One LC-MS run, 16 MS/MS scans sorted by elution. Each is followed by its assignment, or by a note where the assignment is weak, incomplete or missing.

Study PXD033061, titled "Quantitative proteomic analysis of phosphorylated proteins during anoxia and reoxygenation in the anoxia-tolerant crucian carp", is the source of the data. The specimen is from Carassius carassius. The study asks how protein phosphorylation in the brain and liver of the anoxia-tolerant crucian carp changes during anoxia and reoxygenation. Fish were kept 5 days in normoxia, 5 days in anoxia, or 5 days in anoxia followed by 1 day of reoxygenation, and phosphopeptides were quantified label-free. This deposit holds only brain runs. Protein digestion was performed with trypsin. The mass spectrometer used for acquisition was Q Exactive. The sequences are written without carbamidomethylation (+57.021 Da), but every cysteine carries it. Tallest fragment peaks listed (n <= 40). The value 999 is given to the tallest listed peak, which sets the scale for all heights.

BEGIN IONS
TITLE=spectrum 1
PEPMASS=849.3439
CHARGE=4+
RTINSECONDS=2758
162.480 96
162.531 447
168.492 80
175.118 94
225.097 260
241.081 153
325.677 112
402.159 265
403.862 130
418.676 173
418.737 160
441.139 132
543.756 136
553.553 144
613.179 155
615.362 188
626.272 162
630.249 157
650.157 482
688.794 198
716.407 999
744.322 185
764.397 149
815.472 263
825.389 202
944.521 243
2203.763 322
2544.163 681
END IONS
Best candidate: SHTFTHMQECTYEDS[+79.9663]EEEEEVTSPQKR - weak, 45% / SHTFTHMQECTY[+79.9663]EDSEEEEEVTSPQKR - very weak, 15% / SHTFTHMQECT[+79.9663]YEDSEEEEEVTSPQKR - very weak, 15% / SHT[+79.9663]FTHMQECTYEDSEEEEEVTSPQKR - very weak, 5% / something else - very weak, 20%
Same sequence; the site is what is uncertain.
Marked peaks (first sequence): 175.118 is y1; 615.362 is y5; 716.407 is y6; 815.472 is y7; 944.521 is y8; 225.097 is b2; 630.249 is b10²⁺

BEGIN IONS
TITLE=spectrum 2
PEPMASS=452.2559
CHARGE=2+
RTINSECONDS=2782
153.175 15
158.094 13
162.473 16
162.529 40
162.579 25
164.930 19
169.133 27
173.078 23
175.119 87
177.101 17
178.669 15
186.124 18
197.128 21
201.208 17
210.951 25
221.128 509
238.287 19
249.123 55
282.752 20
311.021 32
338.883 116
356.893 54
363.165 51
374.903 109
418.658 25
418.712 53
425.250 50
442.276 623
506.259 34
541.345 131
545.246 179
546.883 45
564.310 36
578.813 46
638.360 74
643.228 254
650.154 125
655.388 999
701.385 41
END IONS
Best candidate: TFNVPVAR - very strong, 98%
Formula: C41H66N12O11
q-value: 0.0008
Marked peaks: 175.119 is y1; 442.276 is y4; 541.345 is y5; 655.388 is y6; 249.123 is b2; 363.165 is b3; 158.094 is y1-NH3; 425.250 is y4-NH3; 638.360 is y6-NH3; 221.128 is a2; 169.133 is internal VP-CO; 197.128 is internal VP

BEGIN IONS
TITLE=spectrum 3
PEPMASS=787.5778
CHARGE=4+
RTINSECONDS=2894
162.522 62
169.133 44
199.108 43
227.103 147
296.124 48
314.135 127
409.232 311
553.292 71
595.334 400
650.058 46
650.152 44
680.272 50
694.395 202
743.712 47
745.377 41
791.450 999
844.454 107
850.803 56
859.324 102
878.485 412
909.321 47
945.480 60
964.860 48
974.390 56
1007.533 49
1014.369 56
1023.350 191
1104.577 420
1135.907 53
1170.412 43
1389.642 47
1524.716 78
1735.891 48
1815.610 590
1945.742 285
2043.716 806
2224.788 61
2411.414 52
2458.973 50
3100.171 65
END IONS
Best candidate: ANNPDHSTHS[+79.9663]DAEEDDIDPESPVSVPHR - weak, 40% / ANNPDHS[+79.9663]THSDAEEDDIDPESPVSVPHR - very weak, 35% / ANNPDHST[+79.9663]HSDAEEDDIDPESPVSVPHR - very weak, 20%
Same sequence; the site is what is uncertain.
Marked peaks (first sequence): 409.232 is y3; 595.334 is y5; 694.395 is y6; 791.450 is y7; 878.485 is y8; 1007.533 is y9; 1104.577 is y10; 974.390 is b9; 850.803 is b15²⁺; 1815.610 is b16; 964.860 is b17²⁺; 2043.716 is b18; 859.324 is b16-H3PO4²⁺; 1945.742 is b18-H3PO4; 1170.412 is b21-NH3²⁺; 199.108 is internal PE-CO; 227.103 is internal PE; 296.124 is internal PES-H2O; 314.135 is internal PES

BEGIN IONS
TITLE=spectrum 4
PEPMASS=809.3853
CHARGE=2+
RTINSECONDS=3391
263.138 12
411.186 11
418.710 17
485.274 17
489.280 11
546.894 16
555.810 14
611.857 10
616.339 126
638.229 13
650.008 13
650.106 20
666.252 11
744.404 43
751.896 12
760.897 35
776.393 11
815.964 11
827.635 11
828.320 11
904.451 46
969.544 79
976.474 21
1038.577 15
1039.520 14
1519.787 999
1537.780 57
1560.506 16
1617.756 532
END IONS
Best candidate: [-17.0265]-QGELAS[+79.9663]PKQPSVTGR - strong, 90%
Formula: C65H109N20O26P
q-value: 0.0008
Marked peaks: 616.339 is y6; 744.404 is y7; 969.544 is y9; 485.274 is y9²⁺; 411.186 is b4; 776.393 is b8-H3PO4; 904.451 is b9-H3PO4; 1617.756 is precursor

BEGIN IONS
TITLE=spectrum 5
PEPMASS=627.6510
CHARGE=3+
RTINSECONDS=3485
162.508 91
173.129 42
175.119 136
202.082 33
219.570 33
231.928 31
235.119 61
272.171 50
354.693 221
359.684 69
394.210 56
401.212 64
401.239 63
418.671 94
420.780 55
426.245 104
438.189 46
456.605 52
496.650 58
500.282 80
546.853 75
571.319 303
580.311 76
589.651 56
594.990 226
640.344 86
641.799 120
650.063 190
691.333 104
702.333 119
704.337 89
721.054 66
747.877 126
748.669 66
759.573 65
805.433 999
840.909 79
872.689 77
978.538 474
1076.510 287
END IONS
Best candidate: RTS[+79.9663]VPLLNDPHAVPER - moderate, 65% / RT[+79.9663]SVPLLNDPHAVPER - very weak, 25%
Same sequence; the site is what is uncertain.
Marked peaks (first sequence): 175.119 is y1; 401.212 is y3; 500.282 is y4; 571.319 is y5; 354.693 is y6²⁺; 805.433 is y7; 1076.510 is b9; 691.333 is b12²⁺; 394.210 is y7-H2O²⁺; 426.245 is b4-H3PO4; 978.538 is b9-H3PO4; 594.990 is precursor-H3PO4³⁺; 235.119 is internal PH

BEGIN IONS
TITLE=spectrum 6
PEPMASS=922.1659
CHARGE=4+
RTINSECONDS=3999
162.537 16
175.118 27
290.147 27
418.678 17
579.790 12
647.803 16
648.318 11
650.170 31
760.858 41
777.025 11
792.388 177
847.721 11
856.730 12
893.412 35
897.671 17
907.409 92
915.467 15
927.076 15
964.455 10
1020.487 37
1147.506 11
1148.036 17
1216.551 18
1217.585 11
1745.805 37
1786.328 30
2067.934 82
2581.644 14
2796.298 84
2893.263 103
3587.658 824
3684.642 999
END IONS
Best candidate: GSYSSQHSHLGSEFRPLQS[+79.9663]PEHHIDPIYEDR - moderate, 70% / something else - very weak, 30%
Marked peaks: 175.118 is y1; 290.147 is y2; 792.388 is y6; 907.409 is y7; 1020.487 is y8; 647.803 is y10²⁺; 760.858 is y12²⁺; 777.025 is y18³⁺; 927.076 is b24³⁺; 964.455 is y16-H3PO4²⁺; 2067.934 is b19-H3PO4; 1147.506 is b21-H3PO4²⁺; 2796.298 is b25-H3PO4; 897.671 is precursor-H3PO4⁴⁺

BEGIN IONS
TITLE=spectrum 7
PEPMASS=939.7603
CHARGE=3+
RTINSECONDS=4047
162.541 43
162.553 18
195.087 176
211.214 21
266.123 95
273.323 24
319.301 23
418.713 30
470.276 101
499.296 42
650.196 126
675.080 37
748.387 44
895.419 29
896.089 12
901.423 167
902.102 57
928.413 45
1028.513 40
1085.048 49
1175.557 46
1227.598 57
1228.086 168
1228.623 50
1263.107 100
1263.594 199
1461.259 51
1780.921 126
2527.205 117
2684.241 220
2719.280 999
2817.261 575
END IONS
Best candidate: GHAS[+79.9663]ESNEEITSPACLDGLNRPVQR - very weak, 35% / GHASES[+79.9663]NEEITSPACLDGLNRPVQR - very weak, 35% / GHASESNEEITS[+79.9663]PACLDGLNRPVQR - very weak, 20% / something else - very weak, 10%
Same sequence; the site is what is uncertain.
Marked peaks (first sequence): 499.296 is y4; 470.276 is y8²⁺; 748.387 is y13²⁺; 195.087 is b2; 266.123 is b3; 1263.107 is y23-H3PO4²⁺; 2817.261 is precursor

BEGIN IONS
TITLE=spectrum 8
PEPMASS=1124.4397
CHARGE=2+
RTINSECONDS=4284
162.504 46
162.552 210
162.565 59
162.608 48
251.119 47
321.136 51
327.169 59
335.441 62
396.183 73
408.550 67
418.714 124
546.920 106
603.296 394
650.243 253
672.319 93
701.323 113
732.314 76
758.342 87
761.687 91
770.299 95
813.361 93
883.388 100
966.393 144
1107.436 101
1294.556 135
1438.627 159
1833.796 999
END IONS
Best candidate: FAS[+79.9663]PTQSGPTSSSYS[+79.9663]PTEEK - moderate, 75% / FASPT[+79.9663]QSGPTSSSYS[+79.9663]PTEEK - very weak, 5% / something else - very weak, 20%
Same sequence; the site is what is uncertain.
Marked peaks (first sequence): 603.296 is y5; 770.299 is y6; 1107.436 is y9; 672.319 is y6-H3PO4; 1294.556 is y12-H3PO4; 1438.627 is y14-H3PO4; 966.393 is y18-H3PO4²⁺; 701.323 is b7-H3PO4; 758.342 is b8-H3PO4; 327.169 is internal PTQ

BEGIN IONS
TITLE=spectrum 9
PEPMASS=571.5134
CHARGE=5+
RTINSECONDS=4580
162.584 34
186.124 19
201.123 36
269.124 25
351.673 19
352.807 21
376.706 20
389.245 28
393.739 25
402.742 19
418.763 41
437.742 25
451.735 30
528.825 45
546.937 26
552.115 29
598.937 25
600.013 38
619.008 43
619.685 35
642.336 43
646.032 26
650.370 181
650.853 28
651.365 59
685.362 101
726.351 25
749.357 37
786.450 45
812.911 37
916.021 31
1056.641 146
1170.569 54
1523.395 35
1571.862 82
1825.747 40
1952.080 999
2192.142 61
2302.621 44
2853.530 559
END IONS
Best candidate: KRS[+79.9663]LHSLPGNLATVAGDLRPRPVYR - moderate, 75% / KRSLHS[+79.9663]LPGNLATVAGDLRPRPVYR - very weak, 10%
Same sequence; the site is what is uncertain.
Marked peaks (first sequence): 1056.641 is y8; 528.825 is y8²⁺; 650.370 is y11²⁺; 600.013 is y16³⁺; 619.008 is y17³⁺; 1952.080 is y18; 651.365 is y18³⁺; 351.673 is b5²⁺; 451.735 is b7²⁺; 1170.569 is b10; 642.336 is b11²⁺; 402.742 is b7-H3PO4²⁺; 2853.530 is precursor; 201.123 is internal SL; 269.124 is internal PGN

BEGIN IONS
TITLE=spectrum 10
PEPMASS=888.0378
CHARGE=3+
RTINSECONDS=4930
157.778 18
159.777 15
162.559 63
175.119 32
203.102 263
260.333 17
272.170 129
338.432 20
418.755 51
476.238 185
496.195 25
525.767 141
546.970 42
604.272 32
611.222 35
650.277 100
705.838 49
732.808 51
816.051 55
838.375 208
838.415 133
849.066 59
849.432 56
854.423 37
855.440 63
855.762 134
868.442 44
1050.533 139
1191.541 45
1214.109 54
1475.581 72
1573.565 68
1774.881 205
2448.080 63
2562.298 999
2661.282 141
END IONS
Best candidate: ARTDHGAEIVYQS[+79.9663]PDISMDGS[+79.9663]PR - strong, 90%
Formula: C104H166N32O44P2S
Marked peaks: 175.119 is y1; 272.170 is y2; 496.195 is y4; 611.222 is y5; 838.375 is b8; 476.238 is b9²⁺; 1050.533 is b10; 525.767 is b10²⁺; 705.838 is b13-H3PO4²⁺

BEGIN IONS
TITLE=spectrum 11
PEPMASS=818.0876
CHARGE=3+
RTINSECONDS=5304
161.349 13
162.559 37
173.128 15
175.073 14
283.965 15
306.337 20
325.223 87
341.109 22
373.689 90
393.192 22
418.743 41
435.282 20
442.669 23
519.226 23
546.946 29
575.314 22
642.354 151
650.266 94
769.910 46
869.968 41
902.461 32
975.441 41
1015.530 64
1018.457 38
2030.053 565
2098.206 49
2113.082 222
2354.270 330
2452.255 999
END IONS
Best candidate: KLT[+79.9663]PGHELQPLALIDARPCSR - strong, 90%
Formula: C103H175N32O33PS
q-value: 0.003
Marked peaks: 373.689 is y6²⁺; 869.968 is y15²⁺; 2030.053 is y18; 1015.530 is y18²⁺; 2113.082 is y19-H3PO4; 325.223 is b3-H3PO4; 2452.255 is precursor

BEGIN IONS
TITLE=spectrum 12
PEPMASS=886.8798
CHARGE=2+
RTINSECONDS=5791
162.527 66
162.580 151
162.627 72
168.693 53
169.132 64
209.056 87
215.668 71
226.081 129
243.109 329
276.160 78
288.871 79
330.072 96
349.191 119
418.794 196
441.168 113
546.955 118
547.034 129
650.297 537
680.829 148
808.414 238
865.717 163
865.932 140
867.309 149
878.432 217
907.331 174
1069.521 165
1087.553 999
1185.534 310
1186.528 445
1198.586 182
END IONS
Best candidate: NQSEEPLS[+79.9663]PQSFAMK - strong, 90%
Formula: C72H114N19O29PS
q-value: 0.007
Marked peaks: 349.191 is y3; 808.414 is y7; 1185.534 is y10; 243.109 is b2; 1087.553 is y10-H3PO4; 226.081 is b2-NH3; 441.168 is b4-H2O; 1186.528 is y10 13C

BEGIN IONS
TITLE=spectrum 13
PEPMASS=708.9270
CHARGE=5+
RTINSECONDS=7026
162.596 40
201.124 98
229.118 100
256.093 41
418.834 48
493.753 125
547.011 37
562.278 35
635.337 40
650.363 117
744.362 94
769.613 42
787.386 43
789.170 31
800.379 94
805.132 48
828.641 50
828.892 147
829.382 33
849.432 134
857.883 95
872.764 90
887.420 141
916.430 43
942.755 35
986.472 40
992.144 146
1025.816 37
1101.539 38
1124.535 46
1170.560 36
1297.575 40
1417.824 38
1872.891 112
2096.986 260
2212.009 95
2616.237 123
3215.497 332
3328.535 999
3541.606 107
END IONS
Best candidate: IDSATDLEY[+79.9663]LKDSHVDQLYMHHMETLVEK - very weak, 35% / IDS[+79.9663]ATDLEYLKDSHVDQLYMHHMETLVEK - very weak, 35% / IDSAT[+79.9663]DLEYLKDSHVDQLYMHHMETLVEK - very weak, 15%
Same sequence; the site is what is uncertain.
Marked peaks (first sequence): 849.432 is y7; 493.753 is y8²⁺; 562.278 is y9²⁺; 887.420 is y14²⁺; 1872.891 is y15; 2096.986 is y17; 2212.009 is y18; 1170.560 is y19²⁺; 229.118 is b2; 201.124 is a2

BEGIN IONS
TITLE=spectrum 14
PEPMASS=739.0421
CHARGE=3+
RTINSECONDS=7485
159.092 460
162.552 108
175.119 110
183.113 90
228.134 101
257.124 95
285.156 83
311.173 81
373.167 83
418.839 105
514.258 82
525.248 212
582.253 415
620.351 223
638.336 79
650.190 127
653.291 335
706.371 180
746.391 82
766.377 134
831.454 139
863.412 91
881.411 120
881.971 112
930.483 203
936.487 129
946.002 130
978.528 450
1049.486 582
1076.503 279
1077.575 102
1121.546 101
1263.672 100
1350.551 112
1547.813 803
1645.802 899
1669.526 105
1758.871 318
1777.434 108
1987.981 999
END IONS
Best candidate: GAVGATLGGVAWVGSKSFELT[+79.9663]K - weak, 50% / GAVGATLGGVAWVGSKS[+79.9663]FELTK - very weak, 35% / something else - very weak, 15%
Same sequence; the site is what is uncertain.
Marked peaks (first sequence): 1076.503 is y9; 766.377 is y13²⁺; 1645.802 is y15; 1758.871 is y16; 930.483 is y17²⁺; 1987.981 is y19; 228.134 is b3; 285.156 is b4; 978.528 is y9-H3PO4; 1077.575 is y10-H3PO4; 1263.672 is y11-H3PO4; 1547.813 is y15-H3PO4; 706.371 is precursor-H3PO4³⁺; 159.092 is imm(W)

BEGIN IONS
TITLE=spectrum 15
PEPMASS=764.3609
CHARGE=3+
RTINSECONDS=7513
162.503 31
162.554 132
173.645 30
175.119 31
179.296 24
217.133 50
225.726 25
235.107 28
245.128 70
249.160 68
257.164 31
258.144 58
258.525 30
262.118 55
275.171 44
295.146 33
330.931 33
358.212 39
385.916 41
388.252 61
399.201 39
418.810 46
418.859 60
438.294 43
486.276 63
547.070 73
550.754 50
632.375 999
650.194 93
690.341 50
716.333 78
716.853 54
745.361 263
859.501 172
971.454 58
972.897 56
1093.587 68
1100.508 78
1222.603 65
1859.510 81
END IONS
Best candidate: YLRENS[+79.9663]PEESFNIPFIQK - strong, 90%
Formula: C101H152N25O34P
Marked peaks: 275.171 is y2; 388.252 is y3; 632.375 is y5; 859.501 is y7; 1093.587 is y9; 217.133 is b3²⁺; 258.144 is y2-NH3; 745.361 is b6-H3PO4; 971.454 is b8-H3PO4; 1100.508 is b9-H3PO4; 550.754 is b9-H3PO4²⁺; 249.160 is a2; 235.107 is internal SF; 245.128 is internal PF; 262.118 is internal FN; 358.212 is internal IPF

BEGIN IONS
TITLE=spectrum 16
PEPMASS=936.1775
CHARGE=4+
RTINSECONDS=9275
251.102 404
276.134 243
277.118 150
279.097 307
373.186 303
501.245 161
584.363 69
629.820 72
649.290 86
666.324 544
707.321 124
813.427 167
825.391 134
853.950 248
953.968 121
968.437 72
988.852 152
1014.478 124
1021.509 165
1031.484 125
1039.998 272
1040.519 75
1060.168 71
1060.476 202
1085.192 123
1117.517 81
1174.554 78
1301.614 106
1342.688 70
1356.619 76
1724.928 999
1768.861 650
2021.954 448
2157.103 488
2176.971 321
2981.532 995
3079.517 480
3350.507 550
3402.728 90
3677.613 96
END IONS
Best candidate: DYLGDFIEHYAQLGPSS[+79.9663]PEQIAQSSGGDDGVPRR - strong, 85% / something else - very weak, 15%
Formula: C158H238N45O59P
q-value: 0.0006
Marked peaks: 584.363 is y5; 1301.614 is y13; 1768.861 is y17; 968.437 is y18²⁺; 1060.476 is y20²⁺; 707.321 is y20³⁺; 2176.971 is y21; 1060.168 is y29³⁺; 3350.507 is y31; 1117.517 is y31³⁺; 279.097 is b2; 2021.954 is y20-H3PO4; 1039.998 is y21-H3PO4²⁺; 251.102 is a2